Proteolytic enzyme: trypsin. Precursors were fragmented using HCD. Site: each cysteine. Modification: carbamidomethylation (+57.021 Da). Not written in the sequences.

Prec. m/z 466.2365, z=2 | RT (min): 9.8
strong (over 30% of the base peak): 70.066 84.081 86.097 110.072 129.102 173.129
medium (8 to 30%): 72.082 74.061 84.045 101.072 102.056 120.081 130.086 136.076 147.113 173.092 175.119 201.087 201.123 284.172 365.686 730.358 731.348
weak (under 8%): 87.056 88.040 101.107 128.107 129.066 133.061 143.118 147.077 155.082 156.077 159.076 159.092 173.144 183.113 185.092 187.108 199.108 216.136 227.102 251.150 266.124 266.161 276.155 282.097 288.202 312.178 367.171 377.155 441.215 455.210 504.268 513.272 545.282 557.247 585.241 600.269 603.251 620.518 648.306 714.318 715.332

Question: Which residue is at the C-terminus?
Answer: Lysine, written K.

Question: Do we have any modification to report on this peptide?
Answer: The answer is no.

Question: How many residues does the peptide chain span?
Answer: A total of 8 residues.

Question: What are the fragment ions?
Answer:
72.082	imm. V
74.061	a1
84.045	imm. E-H2O
84.081	imm. K-NH3
87.056	imm. N
101.107	imm. K
102.056	imm. E
110.072	imm. H
120.081	imm. F
129.102	y1-H2O
130.086	y1-NH3
147.113	y1
173.129	a2
183.113	b2-H2O
201.123	b2
266.161	y2-H2O
284.172	y2
545.282	y4
714.318	y6-NH3
731.348	y6

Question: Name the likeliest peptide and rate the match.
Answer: TVGEFNHK
Assignment confidence: 0.95

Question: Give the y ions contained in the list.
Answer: y1, y2, y4 and y6.

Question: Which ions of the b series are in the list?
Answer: b2.

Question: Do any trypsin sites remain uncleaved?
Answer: Zero.

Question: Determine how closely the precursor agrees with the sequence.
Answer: The calculated value is m/z 466.2352, and the resulting error is +2.7 ppm.